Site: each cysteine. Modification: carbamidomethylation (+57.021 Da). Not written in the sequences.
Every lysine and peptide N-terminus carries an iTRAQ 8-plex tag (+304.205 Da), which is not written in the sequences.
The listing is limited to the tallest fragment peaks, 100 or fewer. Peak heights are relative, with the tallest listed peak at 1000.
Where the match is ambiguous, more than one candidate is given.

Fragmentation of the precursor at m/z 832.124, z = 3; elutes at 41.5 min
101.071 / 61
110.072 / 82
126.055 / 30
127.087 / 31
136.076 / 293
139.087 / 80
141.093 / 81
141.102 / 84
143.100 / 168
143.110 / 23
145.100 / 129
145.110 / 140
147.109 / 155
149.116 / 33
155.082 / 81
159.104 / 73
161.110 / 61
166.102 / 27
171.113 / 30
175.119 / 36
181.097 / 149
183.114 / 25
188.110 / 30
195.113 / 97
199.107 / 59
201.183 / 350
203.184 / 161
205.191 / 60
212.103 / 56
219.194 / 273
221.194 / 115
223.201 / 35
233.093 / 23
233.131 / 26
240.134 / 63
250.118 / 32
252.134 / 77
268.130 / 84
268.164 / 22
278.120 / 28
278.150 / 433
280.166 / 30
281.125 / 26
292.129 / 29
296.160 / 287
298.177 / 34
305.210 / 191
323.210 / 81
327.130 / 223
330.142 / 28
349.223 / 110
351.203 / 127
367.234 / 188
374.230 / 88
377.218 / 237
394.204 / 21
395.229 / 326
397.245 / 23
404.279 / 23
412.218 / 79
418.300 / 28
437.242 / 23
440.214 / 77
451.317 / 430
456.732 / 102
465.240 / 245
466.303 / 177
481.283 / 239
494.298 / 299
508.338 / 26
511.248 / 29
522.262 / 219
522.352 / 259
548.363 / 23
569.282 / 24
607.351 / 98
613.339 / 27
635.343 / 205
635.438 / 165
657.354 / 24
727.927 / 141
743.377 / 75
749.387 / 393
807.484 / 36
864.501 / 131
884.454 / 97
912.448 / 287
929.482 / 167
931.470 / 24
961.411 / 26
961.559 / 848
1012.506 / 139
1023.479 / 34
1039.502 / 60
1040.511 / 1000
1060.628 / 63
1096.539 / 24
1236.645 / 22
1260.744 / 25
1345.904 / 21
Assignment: CGINYQPPTVVPGGDLAK
Probability: 0.99
Mods: only the fixed ones
Molecular formula: C97[13C]14H180N28[15N]2O32S
Theoretical neutral mass: 2493.3511 Da
Explained intensity: 63%
Bond coverage: 14 of 17
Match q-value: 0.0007
Order not fixed by the main ion series: T9-V10, G14-D15
Fragment assignments:
b6 1040.511
y7 961.559
int. PPT-H2O 278.150
y1 451.317
b4 749.387
int. PPTV 395.229
int. PPTVV 494.298
imm. Y 136.076
int. PPT 296.160
b5 912.448
y2 522.352
b1 465.240
y7^2+ 481.283
int. PGGD 327.130
b2 522.262
b3 635.343
intact tag 305.210
y3 635.438
int. PT-H2O 181.097
y12^2+ 727.927
y6 864.501
a3 607.351
a5 884.454
int. PP 195.113
int. PG 155.082
int. PGGDL 440.214
y8 1060.628
imm. Q 101.071
int. PT 199.107
int. PGG 212.103
y5 807.484
b6-NH3 1023.479
int. PTV 298.177
int. PG-CO 127.087
int. GI 171.113
int. PTV-H2O 280.166
int. PGGDLA 511.248
int. YQ 292.129
y10 1260.744
a1 437.242
int. PTVV 397.245

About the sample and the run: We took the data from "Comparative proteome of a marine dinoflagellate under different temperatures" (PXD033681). Sample origin: Prorocentrum donghaiense. The study asks how temperature changes the proteome of the marine dinoflagellate Prorocentrum donghaiense. Cultures were acclimated semi-continuously at 19, 22, 25 and 28 °C, and two biological replicates per temperature were combined in one iTRAQ 8-plex set that was fractionated before LC-MS/MS. Experimental condition: material: cells; medium: K medium in filtered seawater (30 psu); itraq mix: 19, 22, 25 and 28 °C, two biological replicates each. Protein digestion was performed with trypsin. Spectra were recorded on Q Exactive using HCD fragmentation.